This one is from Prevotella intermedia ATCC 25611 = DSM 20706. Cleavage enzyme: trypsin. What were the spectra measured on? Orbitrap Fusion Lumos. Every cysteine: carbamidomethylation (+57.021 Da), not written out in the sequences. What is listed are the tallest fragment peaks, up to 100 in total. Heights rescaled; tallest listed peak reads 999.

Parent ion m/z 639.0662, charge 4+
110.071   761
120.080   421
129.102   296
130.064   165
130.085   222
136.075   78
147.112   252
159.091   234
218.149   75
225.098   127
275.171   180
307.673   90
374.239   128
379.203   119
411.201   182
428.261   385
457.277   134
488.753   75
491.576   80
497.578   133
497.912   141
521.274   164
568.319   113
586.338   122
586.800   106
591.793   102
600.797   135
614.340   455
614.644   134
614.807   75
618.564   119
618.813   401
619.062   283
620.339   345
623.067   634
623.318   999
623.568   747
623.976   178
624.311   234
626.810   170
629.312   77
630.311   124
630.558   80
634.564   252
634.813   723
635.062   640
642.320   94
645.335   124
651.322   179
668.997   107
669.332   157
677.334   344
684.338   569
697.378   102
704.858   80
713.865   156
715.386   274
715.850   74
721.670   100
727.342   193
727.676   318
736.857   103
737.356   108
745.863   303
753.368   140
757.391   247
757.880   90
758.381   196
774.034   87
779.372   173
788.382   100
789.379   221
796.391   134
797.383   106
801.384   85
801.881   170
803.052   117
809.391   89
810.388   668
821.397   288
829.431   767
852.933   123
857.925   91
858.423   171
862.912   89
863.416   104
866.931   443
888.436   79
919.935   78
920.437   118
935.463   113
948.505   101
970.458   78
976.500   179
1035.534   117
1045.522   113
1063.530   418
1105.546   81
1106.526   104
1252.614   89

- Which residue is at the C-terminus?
  K = lysine.

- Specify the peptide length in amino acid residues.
  22 residues in total.

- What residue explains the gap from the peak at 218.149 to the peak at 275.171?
  The difference is 57.022, which corresponds to glycine (G), residue mass 57.021.

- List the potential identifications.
  RGTLWTNFSHTFGNLHYM(+15.99)VGAK [99%]

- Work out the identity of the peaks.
  Imm-H 110.071
Imm-F 120.080
y1-H2O 129.102
y1-NH3 130.085
Imm-Y 136.075
y1 147.112
Imm-W 159.091
y2 218.149
internal SH 225.098
y3 275.171
b5²⁺ 307.673
y4 374.239
y7-CH4SO²⁺ 379.203
y7²⁺ 411.201
b4 428.261
y5-CH4SO 457.277
b8²⁺ 488.753
y13³⁺ 497.578
y13³⁺ iso1 497.912
y5 521.274
b10-H2O²⁺ 591.793
b10²⁺ 600.797
b5 614.340
y6-CH4SO 620.339
precursor-CH4SO⁴⁺ 623.067
precursor-CH4SO⁴⁺ iso1 623.318
precursor-CH4SO⁴⁺ iso2 623.568
b16³⁺ 623.976
b16³⁺ iso1 624.311
y11²⁺ 626.810
precursor-H2O⁴⁺ 634.564
precursor-NH3⁴⁺ 634.813
precursor-NH3⁴⁺ iso1 635.062
b11-H2O²⁺ 642.320
y12-CH4SO²⁺ 645.335
b11²⁺ 651.322
y12²⁺ 677.334
y6 684.338
b6-H2O 697.378
y13-CH4SO²⁺ 713.865
b6 715.386
b12-H2O²⁺ 715.850
b18³⁺ 727.342
b18³⁺ iso1 727.676
y13-H2O²⁺ 736.857
y13-NH3²⁺ 737.356
y13²⁺ 745.863
b13²⁺ 753.368
b20³⁺ 779.372
y14²⁺ 789.379
b14-H2O²⁺ 801.384
b14-NH3²⁺ 801.881
b21³⁺ 803.052
b14²⁺ 810.388
y7 821.397
b7 829.431
b15-H2O²⁺ 857.925
b15-NH3²⁺ 858.423
y15²⁺ 862.912
y15²⁺ iso1 863.416
b15²⁺ 866.931
y16²⁺ 919.935
y16²⁺ iso1 920.437
b16²⁺ 935.463
a8 948.505
y17²⁺ 970.458
b8 976.500
a9 1035.534
b9-H2O 1045.522
b9 1063.530
y10 1105.546
y11 1252.614

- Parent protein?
  TonB-dependent receptor (CUC04_01990, A0A2G9IFD4), residues 490 to 511 (other genes whose proteins hold it: 10).